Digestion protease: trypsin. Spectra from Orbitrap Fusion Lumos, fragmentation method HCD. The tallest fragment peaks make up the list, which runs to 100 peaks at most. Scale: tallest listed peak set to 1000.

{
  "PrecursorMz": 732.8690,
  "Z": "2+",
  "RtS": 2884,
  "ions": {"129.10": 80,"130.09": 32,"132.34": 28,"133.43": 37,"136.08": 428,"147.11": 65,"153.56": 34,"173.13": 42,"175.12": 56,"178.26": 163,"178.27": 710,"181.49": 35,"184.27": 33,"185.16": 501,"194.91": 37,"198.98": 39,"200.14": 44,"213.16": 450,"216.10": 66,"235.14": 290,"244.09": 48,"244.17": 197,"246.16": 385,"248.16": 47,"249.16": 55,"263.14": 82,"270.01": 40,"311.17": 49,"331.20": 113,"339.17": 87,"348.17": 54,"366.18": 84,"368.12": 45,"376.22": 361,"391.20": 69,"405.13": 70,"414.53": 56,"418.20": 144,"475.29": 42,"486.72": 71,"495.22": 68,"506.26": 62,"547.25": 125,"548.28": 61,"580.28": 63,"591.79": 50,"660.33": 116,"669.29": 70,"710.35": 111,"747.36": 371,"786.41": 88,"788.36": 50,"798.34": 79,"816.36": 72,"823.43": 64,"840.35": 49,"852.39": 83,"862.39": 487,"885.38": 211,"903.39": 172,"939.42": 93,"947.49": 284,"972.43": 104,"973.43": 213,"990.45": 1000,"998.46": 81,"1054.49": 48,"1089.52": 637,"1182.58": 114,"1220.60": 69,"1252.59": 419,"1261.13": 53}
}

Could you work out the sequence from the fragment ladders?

Taking the precursor at m/z 732.8690 with its charge of 2+, we get a neutral mass of 1463.723 Da.

y-ion series, C-terminus onward, starting at 19.018 (water plus a proton):
y1 175.12: +156.10 = R
y2 246.16: +71.04 = A
y4 418.20: +172.04 = perhaps D + G (order unknown)
y5 547.25: +129.05 = E
y6 660.33: +113.08 = L/I
y7 747.36: +87.03 = S
y8 862.39: +115.03 = D
y9 990.45: +128.06 = Q
y10 1089.52: +99.07 = V
y11 1252.59: +163.07 = Y
Between the last y ion and the whole peptide (MH+): 212.14 = perhaps L/I + V (order unknown)

Reading the b ions from the N-terminus, with a proton (1.007) as the start:
b2 213.16: +212.15 = perhaps L/I + V (order unknown)
b3 376.22: +163.06 = Y
b4 475.29: +99.07 = V

These steps get as far as [212.15 Da]YVQDSLE[172.04 Da]AR, leaving the gaps open. L stands for leucine or isoleucine, which have the same mass.

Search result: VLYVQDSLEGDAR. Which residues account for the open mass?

The gap of 212.15 is VL, calculated 212.152.
The gap of 172.04 is GD, calculated 172.048.
Whole peptide: calculated 1463.726 Da, measured 1463.723.

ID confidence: secure
Explained peaks:
immonium Y: 136.08
y1: 175.12
a2: 185.16
b2: 213.16
int. QD-CO: 216.10
int. YV-CO: 235.14
int. QD: 244.09
y2: 246.16
int. YV: 263.14
b3: 376.22
int. YVQ: 391.20
y4: 418.20
b4: 475.29
y9-H2O++: 486.72
y5: 547.25
y6: 660.33
y7: 747.36
y8: 862.39
y9-H2O: 972.43
y9-NH3: 973.43
y9: 990.45
y10: 1089.52
y11: 1252.59
Likely also present: DLHESSFSLSGSQIDDHVPK (3+, m/z 733.35): y1 147.11, y2 244.17, b3 366.18, b4 495.22, b6 669.29, y6 710.35, b7 816.36, y7 823.43, b8 903.39, y11 1182.58